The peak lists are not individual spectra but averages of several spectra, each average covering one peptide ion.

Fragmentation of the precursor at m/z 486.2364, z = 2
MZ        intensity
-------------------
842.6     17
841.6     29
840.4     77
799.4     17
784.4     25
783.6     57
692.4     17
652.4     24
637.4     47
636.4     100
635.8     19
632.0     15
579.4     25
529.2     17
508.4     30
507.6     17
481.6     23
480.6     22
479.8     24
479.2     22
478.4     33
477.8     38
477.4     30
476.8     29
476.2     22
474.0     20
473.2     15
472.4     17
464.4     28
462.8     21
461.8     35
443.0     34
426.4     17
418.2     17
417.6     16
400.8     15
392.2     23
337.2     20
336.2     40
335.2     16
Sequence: MGFGAFVDK
ID confidence: 0.99
Not ruled out: none
Modifications: none
Backbone bonds with an ion: 5 of 8
Matched peaks:
- 508.4: y4
- 579.4: y5 +A
- 636.4: y6 +G
- 783.6: y7 +F
- 840.4: y8 +G
- 336.2: b3 +MGF
- 464.4: b5 +GA
- 692.4: b7-H2O
- 477.4: precursor-H2O^2
- 637.4: y6+i
- 784.4: y7+i
- 841.6: y8+i

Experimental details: Origin (species): Danio rerio. Acquired with CID fragmentation. Fragment tolerance: 0.5 m/z.